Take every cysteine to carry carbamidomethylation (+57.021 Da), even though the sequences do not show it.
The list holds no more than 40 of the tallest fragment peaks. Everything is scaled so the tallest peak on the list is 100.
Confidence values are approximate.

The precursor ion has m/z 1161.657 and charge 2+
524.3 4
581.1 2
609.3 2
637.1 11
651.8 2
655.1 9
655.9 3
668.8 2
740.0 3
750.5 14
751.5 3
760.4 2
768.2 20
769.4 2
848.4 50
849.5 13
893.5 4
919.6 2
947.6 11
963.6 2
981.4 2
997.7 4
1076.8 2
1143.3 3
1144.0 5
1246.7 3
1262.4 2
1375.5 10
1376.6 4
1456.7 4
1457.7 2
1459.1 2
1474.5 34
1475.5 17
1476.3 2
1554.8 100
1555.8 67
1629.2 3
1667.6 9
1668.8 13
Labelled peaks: 848.4 y8, 947.6 y9, 1246.7 y11, 1554.8 y14, 1667.6 y15, 919.6 y17++, 997.7 y19++, 655.1 b8, 768.2 b9, 1375.5 b14, 1474.5 b15, 524.3 b7-H2O, 637.1 b8-H2O, 750.5 b9-H2O, 1456.7 b15-H2O, 655.9 b8 isotope, 751.5 b9-H2O isotope, 769.4 b9 isotope, 849.5 y8 isotope, 1376.6 b14 isotope, 1475.5 b15 isotope, 1555.8 y14 isotope
Possible sequences:
1. SAAVGVGILPPNWLVPGSVYLGR, probability 99%
Modified residues: none | Calculated mass: 2321.2896 Da | Species: Oryza sativa | Measured neutral mass: 2321.299 Da | Residues whose order the peaks leave open: S1-V4, G5-V6, G7-I8, P10-N12, W13-L14, P16-R23

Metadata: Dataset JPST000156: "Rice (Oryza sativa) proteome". Source organism: Oryza sativa. The sample: material: undifferentiated cultured cells; extract: tryptic digest; fraction: IEF fraction 5. The protease here was trypsin. Acquisition was done on LTQ Orbitrap. Fragment masses are of low resolution, good to about 0.5 m/z.